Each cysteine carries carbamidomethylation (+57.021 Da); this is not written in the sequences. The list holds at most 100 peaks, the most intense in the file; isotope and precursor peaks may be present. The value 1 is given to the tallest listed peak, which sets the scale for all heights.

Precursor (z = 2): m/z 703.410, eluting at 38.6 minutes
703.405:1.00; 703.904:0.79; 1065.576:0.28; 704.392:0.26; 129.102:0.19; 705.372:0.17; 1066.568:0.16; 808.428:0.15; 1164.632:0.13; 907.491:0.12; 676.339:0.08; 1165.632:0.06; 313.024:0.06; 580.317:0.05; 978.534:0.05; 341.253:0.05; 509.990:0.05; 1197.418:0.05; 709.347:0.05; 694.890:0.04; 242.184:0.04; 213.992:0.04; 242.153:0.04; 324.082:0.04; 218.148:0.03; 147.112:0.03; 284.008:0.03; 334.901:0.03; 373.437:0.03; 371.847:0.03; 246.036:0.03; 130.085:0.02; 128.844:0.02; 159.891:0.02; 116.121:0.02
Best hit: KLVSAVVEYGGKR
P(correct): 99%
Formula: C63H108N18O18
Intensity explained: 59%
Protein: Vacuolar protein sorting-associated protein 45 (VPS45, Q9NRW7)
Position in protein: 421-433
Neutral mass: 1404.805 Da
Fragment annotation: 703.405 [precursor++], 703.904 [precursor++ M+1], 808.428 [y7], 1164.632 [y11], 907.491 [y8], 1165.632 [y11 M+1], 580.317 [y5], 978.534 [y9], 341.253 [b3], 694.890 [precursor-NH3++], 242.184 [b2]

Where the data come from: The sample originates from Homo sapiens. Proteins were subjected to digestion with trypsin. The spectra were recorded with HCD fragmentation.